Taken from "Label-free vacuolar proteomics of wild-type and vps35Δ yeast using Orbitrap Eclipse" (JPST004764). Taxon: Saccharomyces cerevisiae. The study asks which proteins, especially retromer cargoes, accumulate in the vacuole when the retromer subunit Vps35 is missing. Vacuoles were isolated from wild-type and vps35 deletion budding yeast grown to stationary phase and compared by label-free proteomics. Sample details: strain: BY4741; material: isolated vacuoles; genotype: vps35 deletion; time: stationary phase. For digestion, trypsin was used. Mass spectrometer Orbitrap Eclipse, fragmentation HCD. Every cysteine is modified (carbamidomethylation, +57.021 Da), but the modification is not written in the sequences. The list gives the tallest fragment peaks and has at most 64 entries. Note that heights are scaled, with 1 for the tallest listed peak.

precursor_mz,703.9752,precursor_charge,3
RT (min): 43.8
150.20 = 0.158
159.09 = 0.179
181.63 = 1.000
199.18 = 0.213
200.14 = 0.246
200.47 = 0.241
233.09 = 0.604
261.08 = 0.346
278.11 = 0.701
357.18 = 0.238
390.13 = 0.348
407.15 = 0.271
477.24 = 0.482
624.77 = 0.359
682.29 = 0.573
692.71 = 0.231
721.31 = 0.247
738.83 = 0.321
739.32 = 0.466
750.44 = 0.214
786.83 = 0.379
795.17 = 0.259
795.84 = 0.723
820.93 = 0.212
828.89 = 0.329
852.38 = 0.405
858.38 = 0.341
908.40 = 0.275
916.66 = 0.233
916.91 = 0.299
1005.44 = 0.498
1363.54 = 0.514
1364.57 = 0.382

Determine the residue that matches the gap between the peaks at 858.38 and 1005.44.
Gap 147.06: phenylalanine (F), residue mass 147.07.

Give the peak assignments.
477.24: y4
721.31: y6
858.38: y7
1005.44: y8
624.77: y10(2+)
1363.54: y11
682.29: y11(2+)
738.83: y12(2+)
795.84: y13(2+)
852.38: y14(2+)
916.91: y15(2+)
278.11: b2
407.15: b3
786.83: y13-H2O(2+)
908.40: y15-NH3(2+)
261.08: b2-NH3
390.13: b3-NH3
357.18: internal NEL
159.09: immonium W

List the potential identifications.
YNELNLDNEFHEDSGWK
Reliability: secure, 99%

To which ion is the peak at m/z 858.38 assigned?
At m/z 858.38: y7, corresponding to the last 7 residues (HEDSGWK), charge 1+.

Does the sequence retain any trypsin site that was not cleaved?
None.

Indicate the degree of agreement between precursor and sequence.
Since the calculated m/z is 703.9765, the error works out to -1.8 ppm.